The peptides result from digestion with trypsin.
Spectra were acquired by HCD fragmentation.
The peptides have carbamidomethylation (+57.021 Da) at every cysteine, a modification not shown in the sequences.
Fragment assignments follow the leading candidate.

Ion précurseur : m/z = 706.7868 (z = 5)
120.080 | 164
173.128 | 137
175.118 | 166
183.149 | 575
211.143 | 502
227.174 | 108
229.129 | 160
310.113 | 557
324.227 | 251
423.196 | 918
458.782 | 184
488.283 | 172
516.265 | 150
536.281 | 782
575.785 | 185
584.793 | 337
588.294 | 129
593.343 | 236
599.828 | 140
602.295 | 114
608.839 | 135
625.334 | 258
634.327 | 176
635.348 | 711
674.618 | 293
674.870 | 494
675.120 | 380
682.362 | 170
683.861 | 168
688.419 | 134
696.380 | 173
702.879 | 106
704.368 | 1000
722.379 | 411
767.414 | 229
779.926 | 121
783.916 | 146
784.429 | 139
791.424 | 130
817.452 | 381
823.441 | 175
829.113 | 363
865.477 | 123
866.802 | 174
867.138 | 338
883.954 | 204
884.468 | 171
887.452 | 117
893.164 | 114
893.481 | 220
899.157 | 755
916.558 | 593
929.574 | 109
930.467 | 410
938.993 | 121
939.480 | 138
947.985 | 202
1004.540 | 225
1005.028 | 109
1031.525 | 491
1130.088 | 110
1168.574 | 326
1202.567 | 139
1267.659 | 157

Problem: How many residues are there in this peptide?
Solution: It has 31 residues.

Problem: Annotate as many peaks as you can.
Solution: 175.118 -> y1; 183.149 -> int(IP-CO); 211.143 -> int(IP); 227.174 -> int(LL); 310.113 -> b2; 324.227 -> int(IPL); 423.196 -> b3; 488.283 -> y4; 516.265 -> y9^2; 536.281 -> b4; 575.785 -> y10-H2O^2; 584.793 -> y10^2; 625.334 -> y5; 634.327 -> y11^2; 635.348 -> b5; 683.861 -> y12^2; 696.380 -> y6; 704.368 -> b6-H2O; 722.379 -> b6; 767.414 -> y7; 783.916 -> y14^2; 791.424 -> y21^3; 817.452 -> b7-H2O; 829.113 -> y22^3; 866.802 -> y23^3; 867.138 -> y23^3 13C; 883.954 -> y16^2; 899.157 -> y24^3; 930.467 -> y8; 938.993 -> y17-H2O^2; 939.480 -> y17-NH3^2; 947.985 -> y17^2; 1004.540 -> y18^2; 1031.525 -> y9; 1130.088 -> y20^2; 1168.574 -> y10; 1267.659 -> y11

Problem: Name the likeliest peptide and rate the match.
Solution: {"(+43.01)-EHLLVSIPLLINHLQAESIVVHTYAAHALER": "99%"}

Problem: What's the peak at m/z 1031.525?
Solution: The ion y9 accounts for m/z 1031.525: the last 9 residues (TYAAHALER), charge 1+.

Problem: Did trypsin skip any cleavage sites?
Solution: No, none.

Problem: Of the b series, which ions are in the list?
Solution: b2, b3, b4, b5 and b6.

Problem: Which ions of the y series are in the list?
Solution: y1, y4, y5, y6, y7, y8, y9, y10, y11, y12, y14, y16, y17, y18, y20, y21, y22, y23 and y24.